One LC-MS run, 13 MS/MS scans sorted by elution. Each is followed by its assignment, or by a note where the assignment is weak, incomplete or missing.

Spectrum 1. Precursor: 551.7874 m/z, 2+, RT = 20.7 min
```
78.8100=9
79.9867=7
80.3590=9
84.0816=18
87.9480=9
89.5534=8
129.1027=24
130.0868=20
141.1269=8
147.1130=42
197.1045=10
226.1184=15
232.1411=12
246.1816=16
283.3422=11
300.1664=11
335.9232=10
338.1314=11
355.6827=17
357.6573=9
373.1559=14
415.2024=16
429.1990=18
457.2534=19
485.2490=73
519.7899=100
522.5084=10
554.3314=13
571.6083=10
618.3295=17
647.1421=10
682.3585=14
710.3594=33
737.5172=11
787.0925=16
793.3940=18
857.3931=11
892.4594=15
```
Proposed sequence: GRDGVPQM[+15.9949]VK (confidence 0.90)
Elemental formula: C45H79N15O15S
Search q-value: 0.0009
Fragment matches: immonium K-NH3 84.0816, y1-H2O 129.1027, y1-NH3 130.0868, y1 147.1130, b2-NH3 197.1045, y2 246.1816, b7++ 355.6827, internal PQM[+15.9949] 373.1559, b8++ 429.1990, a5 457.2534, b5 485.2490, prec-CH4SO++ 519.7899, y5-CH4SO 554.3314, y5 618.3295, b7 710.3594, b8-CH4SO 793.3940, b8 857.3931, b9-CH4SO 892.4594

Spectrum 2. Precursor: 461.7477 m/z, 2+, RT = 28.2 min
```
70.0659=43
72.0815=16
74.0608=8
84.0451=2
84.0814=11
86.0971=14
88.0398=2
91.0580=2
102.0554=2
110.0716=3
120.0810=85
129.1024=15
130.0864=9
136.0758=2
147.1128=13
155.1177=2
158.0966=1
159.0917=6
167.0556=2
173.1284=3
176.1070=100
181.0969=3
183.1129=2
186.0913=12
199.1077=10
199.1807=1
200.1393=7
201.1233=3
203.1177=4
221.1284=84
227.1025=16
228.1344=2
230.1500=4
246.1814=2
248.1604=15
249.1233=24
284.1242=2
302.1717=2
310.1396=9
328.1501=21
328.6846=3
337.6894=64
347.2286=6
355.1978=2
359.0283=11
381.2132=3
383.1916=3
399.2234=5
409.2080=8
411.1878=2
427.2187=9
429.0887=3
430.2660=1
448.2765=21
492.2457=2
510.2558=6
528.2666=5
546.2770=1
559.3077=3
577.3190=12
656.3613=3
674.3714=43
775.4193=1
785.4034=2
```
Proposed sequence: FTPETVTK (confidence 0.99)
Elemental formula: C42H67N9O14
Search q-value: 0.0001
Fragment matches: immonium P 70.0659, immonium V 72.0815, immonium T 74.0608, immonium E-H2O 84.0451, immonium K-NH3 84.0814, immonium E 102.0554, immonium F 120.0810, y1-H2O 129.1024, y1-NH3 130.0864, y1 147.1128, internal TV-CO 173.1284, internal TP-H2O 181.0969, internal TV-H2O 183.1129, internal TP 199.1077, internal TV 201.1233, a2 221.1284, internal PE 227.1025, y2-H2O 230.1500, y2 248.1604, b2 249.1233, internal TVT 302.1717, internal TPE-H2O 310.1396, internal TPE 328.1501, y6-H2O++ 328.6846, y6++ 337.6894, y3 347.2286, internal PETV 427.2187, y4-H2O 430.2660, y4 448.2765, internal PETVT 528.2666, y5-H2O 559.3077, y5 577.3190, y6-H2O 656.3613, y6 674.3714, y7 775.4193

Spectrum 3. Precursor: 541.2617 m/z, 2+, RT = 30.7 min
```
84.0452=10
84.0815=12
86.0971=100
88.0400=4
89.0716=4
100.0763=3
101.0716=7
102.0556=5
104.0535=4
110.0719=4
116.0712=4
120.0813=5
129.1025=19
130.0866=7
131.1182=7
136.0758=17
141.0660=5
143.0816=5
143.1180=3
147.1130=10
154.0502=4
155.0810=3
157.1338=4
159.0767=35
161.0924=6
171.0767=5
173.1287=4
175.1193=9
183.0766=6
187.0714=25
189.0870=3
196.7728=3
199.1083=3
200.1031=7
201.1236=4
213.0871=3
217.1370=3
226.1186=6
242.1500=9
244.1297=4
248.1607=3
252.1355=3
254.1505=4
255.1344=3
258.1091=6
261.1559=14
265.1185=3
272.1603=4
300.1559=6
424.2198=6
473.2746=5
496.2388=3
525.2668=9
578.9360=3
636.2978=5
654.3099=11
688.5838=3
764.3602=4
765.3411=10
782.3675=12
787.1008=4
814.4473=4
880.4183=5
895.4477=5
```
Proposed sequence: DALQETYNK (confidence 0.99)
Elemental formula: C46H72N12O18
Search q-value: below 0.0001
Source protein: Phospholipid/glycerol acyltransferase domain-containing protein (agpat3, A0A8P4G089)
Species: Dicentrarchus labrax
Fragment matches: immonium E-H2O 84.0452, immonium K-NH3 84.0815, immonium L/I 86.0971, a1 88.0400, immonium Q 101.0716, immonium E 102.0556, y1-H2O 129.1025, y1-NH3 130.0866, immonium Y 136.0758, y1 147.1130, a2 159.0767, b2 187.0714, internal LQ 242.1500, y2-NH3 244.1297, internal QE 258.1091, y2 261.1559, internal TY 265.1185, a3 272.1603, b3 300.1559, y3 424.2198, y4 525.2668, y5-H2O 636.2978, y5 654.3099, y6-H2O 764.3602, y6-NH3 765.3411, y6 782.3675, y7 895.4477

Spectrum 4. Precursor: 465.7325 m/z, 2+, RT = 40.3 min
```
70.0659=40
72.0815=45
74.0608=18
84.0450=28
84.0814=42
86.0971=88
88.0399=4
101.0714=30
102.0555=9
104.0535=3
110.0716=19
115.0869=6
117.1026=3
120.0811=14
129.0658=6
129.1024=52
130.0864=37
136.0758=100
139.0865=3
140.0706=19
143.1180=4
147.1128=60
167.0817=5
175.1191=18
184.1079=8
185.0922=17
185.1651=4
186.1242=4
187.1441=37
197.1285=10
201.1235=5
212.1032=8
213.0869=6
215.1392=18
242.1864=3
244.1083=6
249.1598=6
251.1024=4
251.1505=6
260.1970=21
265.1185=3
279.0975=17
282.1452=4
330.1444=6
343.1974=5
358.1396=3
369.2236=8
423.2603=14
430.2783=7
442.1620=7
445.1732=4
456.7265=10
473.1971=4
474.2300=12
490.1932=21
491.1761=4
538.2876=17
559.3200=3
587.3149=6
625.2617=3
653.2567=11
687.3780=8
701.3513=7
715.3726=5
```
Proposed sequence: QTYDYLK (confidence 0.99)
Elemental formula: C43H63N9O14
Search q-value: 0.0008
Source protein: Fibrinogen C-terminal domain-containing protein (fga, A0A8C4DM08)
Species: Dicentrarchus labrax
Fragment matches: immonium T 74.0608, immonium Q-NH3 84.0450, immonium K-NH3 84.0814, immonium L/I 86.0971, immonium D 88.0399, a1 101.0714, y1-H2O 129.1024, y1-NH3 130.0864, immonium Y 136.0758, y1 147.1128, b2-H2O 212.1032, b2-NH3 213.0869, y2-H2O 242.1864, internal YD-CO 251.1024, y2 260.1970, internal TY 265.1185, internal YD 279.0975, y3 423.2603, internal YDY 442.1620, prec-H2O++ 456.7265, b4-H2O 490.1932, b4-NH3 491.1761, y4 538.2876, b5-H2O 653.2567, y5 701.3513

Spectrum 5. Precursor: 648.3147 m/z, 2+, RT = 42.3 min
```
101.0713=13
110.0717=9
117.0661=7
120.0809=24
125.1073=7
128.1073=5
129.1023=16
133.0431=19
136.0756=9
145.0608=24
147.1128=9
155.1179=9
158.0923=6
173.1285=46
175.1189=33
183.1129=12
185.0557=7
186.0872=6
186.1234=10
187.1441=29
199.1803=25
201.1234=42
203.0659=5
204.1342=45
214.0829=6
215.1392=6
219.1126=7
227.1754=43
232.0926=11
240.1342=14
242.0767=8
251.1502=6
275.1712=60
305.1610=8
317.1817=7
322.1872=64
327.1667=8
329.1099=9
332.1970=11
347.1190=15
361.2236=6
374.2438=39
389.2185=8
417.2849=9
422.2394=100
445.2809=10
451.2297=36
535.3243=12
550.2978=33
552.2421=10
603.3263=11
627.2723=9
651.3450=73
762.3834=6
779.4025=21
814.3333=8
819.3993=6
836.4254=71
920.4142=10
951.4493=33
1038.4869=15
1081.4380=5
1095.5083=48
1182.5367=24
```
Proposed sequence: LSGSDGQTVEFR (confidence 0.99)
Elemental formula: C54H86N16O21
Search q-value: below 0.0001
Fragment matches: immonium Q 101.0713, internal SG-CO 117.0661, immonium F 120.0809, internal SG 145.0608, y1-NH3 158.0923, a2 173.1285, y1 175.1189, b2-H2O 183.1129, internal SD-H2O 185.0557, internal GQ 186.0872, b2 201.1234, internal SD 203.0659, internal SGS-H2O 214.0829, internal SGS 232.0926, b3-H2O 240.1342, y2-NH3 305.1610, y2 322.1872, b4-H2O 327.1667, internal SGSD 347.1190, y3 451.2297, y4 550.2978, b7-H2O 627.2723, y5 651.3450, y6-NH3 762.3834, y6 779.4025, y7-NH3 819.3993, y7 836.4254, y8 951.4493, y9 1038.4869, y10 1095.5083, y11 1182.5367

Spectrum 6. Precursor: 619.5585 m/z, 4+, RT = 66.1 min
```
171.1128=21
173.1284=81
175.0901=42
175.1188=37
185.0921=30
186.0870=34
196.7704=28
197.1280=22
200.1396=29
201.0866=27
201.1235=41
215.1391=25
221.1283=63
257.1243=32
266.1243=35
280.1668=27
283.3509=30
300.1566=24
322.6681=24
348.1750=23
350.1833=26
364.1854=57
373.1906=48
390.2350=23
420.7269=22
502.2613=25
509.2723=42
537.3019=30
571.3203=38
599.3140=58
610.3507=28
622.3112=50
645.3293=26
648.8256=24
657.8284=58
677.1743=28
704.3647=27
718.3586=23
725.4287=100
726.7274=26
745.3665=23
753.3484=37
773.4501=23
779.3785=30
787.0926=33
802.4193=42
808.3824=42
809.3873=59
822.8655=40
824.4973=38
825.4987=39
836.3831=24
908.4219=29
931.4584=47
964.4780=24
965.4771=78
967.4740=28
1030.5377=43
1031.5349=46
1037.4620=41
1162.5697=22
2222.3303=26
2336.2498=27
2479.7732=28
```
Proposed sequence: AGHLQHTIAEGQAMVEAGHFAATK (confidence 0.90)
Elemental formula: C107H167N33O33S
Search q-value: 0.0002
Fragment matches: internal GQA 257.1243, b3 266.1243, internal VEA 300.1566, b6++ 322.6681, b7-H2O++ 364.1854, b7++ 373.1906, y4 390.2350, b8-H2O++ 420.7269, y5 537.3019, b12++ 622.3112, b13-H2O++ 648.8256, b13++ 657.8284, b7 745.3665, y8 802.4193, y16++ 809.3873, y9 931.4584, y10 1030.5377, y10 iso1 1031.5349

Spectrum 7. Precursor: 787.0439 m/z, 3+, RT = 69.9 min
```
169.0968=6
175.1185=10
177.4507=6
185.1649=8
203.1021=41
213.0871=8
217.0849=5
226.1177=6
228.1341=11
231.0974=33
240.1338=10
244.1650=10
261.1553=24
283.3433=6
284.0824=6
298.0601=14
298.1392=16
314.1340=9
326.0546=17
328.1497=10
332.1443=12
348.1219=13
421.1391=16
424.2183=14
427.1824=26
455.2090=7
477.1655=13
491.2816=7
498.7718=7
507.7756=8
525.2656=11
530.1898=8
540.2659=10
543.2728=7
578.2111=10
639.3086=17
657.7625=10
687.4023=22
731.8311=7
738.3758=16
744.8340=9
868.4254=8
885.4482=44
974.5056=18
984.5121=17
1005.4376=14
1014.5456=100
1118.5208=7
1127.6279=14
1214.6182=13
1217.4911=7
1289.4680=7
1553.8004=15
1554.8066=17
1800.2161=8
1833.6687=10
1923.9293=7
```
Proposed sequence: TETMDVEPAEEIPETPVSEKK (confidence 0.90)
Elemental formula: C100H163N23O40S
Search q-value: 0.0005
Fragment matches: a2 203.1021, b2-H2O 213.0871, b2 231.0974, internal EPA 298.1392, b3-H2O 314.1340, internal PET 328.1497, b3 332.1443, internal TMD 348.1219, internal EPAE 427.1824, internal ETMD 477.1655, y4 491.2816, y9-H2O++ 498.7718, y9++ 507.7756, internal PAEEI 540.2659, b5 578.2111, y6 687.4023, y9 1014.5456, y10 1127.6279, y14 1553.8004, y14 iso1 1554.8066

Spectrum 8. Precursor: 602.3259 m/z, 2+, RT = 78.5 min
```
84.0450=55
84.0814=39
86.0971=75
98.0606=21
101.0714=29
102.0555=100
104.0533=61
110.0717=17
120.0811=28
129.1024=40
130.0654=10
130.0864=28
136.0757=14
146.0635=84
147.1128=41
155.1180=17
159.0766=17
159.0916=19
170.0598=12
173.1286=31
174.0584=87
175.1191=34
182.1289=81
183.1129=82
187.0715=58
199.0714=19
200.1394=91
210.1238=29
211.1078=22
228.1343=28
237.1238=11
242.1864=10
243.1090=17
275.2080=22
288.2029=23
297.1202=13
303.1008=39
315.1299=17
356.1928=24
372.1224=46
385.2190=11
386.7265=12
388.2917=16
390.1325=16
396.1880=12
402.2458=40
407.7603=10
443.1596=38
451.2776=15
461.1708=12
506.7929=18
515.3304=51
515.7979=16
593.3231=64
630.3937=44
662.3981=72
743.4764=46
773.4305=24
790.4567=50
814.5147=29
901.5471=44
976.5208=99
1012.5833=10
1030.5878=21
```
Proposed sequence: QVGEQFLNIR (confidence 0.99)
Elemental formula: C53H86N16O16
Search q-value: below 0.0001
Fragment matches: immonium E-H2O 84.0450, immonium L/I 86.0971, a1 101.0714, immonium E 102.0555, immonium F 120.0811, y1 175.1191, a2 200.1394, b2-H2O 210.1238, b2-NH3 211.1078, b2 228.1343, y2 288.2029, internal GEQ-H2O 297.1202, internal GEQ 315.1299, y3-NH3 385.2190, b4-H2O 396.1880, y3 402.2458, y4 515.3304, prec-H2O++ 593.3231, y5 662.3981, y6-NH3 773.4305, y6 790.4567, y8 976.5208

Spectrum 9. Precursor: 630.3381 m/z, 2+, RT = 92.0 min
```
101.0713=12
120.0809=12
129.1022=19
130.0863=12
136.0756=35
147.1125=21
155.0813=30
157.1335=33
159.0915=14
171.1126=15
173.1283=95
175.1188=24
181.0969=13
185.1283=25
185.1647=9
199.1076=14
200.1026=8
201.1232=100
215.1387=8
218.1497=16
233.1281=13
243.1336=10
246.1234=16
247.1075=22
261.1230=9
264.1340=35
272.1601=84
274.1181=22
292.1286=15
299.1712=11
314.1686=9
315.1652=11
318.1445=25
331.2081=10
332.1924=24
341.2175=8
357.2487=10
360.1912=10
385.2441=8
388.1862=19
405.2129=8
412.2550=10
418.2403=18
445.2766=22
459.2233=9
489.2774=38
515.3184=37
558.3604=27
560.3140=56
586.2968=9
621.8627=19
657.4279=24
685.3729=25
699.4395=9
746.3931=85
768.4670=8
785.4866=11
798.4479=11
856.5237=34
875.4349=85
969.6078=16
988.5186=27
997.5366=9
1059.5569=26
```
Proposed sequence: SLAIEWAASGVR (confidence 0.99)
Elemental formula: C56H90N16O17
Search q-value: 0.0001
Source protein: Peroxisomal trans-2-enoyl-CoA reductase (A0A8C4II00)
Species: Dicentrarchus labrax
Fragment matches: internal LA-CO 157.1335, immonium W 159.0915, a2 173.1283, y1 175.1188, internal LA 185.1283, b2 201.1232, internal IE-CO 215.1387, internal IE 243.1336, b3 272.1601, internal AIE 314.1686, internal ASGV 315.1652, y3 331.2081, a4 357.2487, b4 385.2441, y4 418.2403, y5 489.2774, y6 560.3140, y7 746.3931, y8 875.4349, y9 988.5186, y10 1059.5569
Likely co-fragmented peptide: QYIAQVLLNAK, charge 2, m/z 630.87; its peaks: y1 147.1125, y2 218.1497, b2 292.1286, y3 332.1924, b3 405.2129, y4 445.2766, y5 558.3604, y6 657.4279, y7 785.4866, y8 856.5237, y9 969.6078

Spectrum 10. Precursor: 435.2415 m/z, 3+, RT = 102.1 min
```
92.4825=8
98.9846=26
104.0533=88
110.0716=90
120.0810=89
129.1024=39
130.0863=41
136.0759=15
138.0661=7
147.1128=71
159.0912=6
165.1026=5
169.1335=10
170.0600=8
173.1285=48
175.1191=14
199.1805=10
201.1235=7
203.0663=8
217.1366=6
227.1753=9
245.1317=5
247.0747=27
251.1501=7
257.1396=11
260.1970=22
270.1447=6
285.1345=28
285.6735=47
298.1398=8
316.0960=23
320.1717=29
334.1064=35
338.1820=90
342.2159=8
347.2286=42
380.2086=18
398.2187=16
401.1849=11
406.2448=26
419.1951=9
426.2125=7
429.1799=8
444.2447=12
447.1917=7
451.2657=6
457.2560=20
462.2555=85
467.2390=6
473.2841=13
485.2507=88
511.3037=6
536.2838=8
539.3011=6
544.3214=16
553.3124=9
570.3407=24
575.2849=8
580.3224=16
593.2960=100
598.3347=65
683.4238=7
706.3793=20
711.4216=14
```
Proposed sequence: SLHFLLMDSIK (confidence 0.99)
Elemental formula: C60H98N14O16S
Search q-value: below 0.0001
Source protein: NAD(P)(+)--arginine ADP-ribosyltransferase (A0A8C4E7F5)
Species: Dicentrarchus labrax
Fragment matches: immonium M 104.0533, immonium H 110.0716, immonium F 120.0810, y1-H2O 129.1024, y1-NH3 130.0863, y1 147.1128, a2 173.1285, internal LL-CO 199.1805, b2 201.1235, internal DS 203.0663, internal LM-CO 217.1366, internal LL 227.1753, internal LM 245.1317, internal MD 247.0747, internal LH 251.1501, internal HF-CO 257.1396, y2 260.1970, internal HF 285.1345, internal MDS-H2O 316.0960, b3-H2O 320.1717, internal MDS 334.1064, b3 338.1820, y3 347.2286, internal LHF 398.2187, y4-H2O 444.2447, internal LMDS 447.1917, a4 457.2560, y4 462.2555, b4-H2O 467.2390, b4 485.2507, internal LHFL 511.3037, a5 570.3407, y5-H2O 575.2849, b5-H2O 580.3224, y5 593.2960, b5 598.3347, a6 683.4238, y6 706.3793, b6 711.4216

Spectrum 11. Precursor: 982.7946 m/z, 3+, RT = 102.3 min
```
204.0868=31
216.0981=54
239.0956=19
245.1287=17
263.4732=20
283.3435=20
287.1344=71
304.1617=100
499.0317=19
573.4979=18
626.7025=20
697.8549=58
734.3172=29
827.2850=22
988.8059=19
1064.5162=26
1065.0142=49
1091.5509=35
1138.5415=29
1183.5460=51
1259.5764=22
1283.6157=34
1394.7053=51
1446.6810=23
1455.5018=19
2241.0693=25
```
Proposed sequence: SQAAAENFPFC[+57.0215]TIDPNESRVPVPDER (confidence 0.60)
Fragment matches: b2 216.0981, internal FP 245.1287, b3 287.1344, y2 304.1617, y12++ 697.8549, internal PFC[+57.0215]TID 734.3172, y18++ 1064.5162, y18++ iso1 1065.0142, y21++ 1259.5764, y12 1394.7053

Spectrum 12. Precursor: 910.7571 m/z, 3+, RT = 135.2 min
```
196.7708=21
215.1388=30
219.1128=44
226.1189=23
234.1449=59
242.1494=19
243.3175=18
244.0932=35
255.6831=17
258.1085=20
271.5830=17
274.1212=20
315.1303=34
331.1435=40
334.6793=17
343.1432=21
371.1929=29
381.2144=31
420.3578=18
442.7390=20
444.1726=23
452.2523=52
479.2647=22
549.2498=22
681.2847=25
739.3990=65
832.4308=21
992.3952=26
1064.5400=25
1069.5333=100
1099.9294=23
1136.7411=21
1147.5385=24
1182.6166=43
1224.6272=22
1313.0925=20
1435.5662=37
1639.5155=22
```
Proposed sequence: ADQELMMYSHDNIIC[+57.0215]GITSVAFSK (confidence 0.90)
Elemental formula: C117H184N30O39S3
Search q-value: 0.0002
Source protein: G protein subunit beta 4 (LOC127349857, A0A8P4G9J5)
Species: Dicentrarchus labrax
Fragment matches: y2 234.1449, b3 315.1303, internal IC[+57.0215]G 331.1435, internal QEL 371.1929, y3 381.2144, b4 444.1726, y4 452.2523, y7 739.3990, y10 1069.5333, y11 1182.6166, b12 1435.5662

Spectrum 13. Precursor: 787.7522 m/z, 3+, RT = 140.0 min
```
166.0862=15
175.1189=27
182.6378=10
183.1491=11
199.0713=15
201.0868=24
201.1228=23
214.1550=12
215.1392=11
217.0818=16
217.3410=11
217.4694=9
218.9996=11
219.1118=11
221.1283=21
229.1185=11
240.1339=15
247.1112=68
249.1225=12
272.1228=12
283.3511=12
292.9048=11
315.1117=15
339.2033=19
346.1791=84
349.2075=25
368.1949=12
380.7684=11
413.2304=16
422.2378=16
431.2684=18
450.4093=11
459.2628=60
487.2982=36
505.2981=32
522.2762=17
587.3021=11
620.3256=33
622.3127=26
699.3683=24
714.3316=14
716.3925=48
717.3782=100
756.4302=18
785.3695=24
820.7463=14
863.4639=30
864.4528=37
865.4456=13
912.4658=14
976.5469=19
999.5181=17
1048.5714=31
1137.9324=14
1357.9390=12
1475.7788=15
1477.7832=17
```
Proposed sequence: VM[+15.9949]VIPSLSEAEAAALFPNGVTTK (confidence 0.90)
Elemental formula: C105H173N25O34S
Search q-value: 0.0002
Fragment matches: b2 247.1112, internal AEA 272.1228, b3 346.1791, y3 349.2075, internal PNGV 368.1949, a4 431.2684, b4 459.2628, y5 505.2981, y7-NH3 699.3683, y7 716.3925, b7 756.4302, y8 863.4639, y9 976.5469

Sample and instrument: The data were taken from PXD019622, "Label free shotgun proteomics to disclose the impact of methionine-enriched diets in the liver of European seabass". The sample was taken from Dicentrarchus labrax. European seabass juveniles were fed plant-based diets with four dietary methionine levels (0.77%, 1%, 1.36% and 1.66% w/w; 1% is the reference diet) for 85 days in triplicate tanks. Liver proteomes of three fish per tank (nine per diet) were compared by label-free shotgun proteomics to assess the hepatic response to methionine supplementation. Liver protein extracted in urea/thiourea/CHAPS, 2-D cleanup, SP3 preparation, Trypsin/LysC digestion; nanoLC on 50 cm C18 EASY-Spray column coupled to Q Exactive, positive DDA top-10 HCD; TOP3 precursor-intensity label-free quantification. Conditions of this sample: material: liver; time: 85 days of feeding. The protein sample was treated with trypsin for digestion. Acquired on Q Exactive.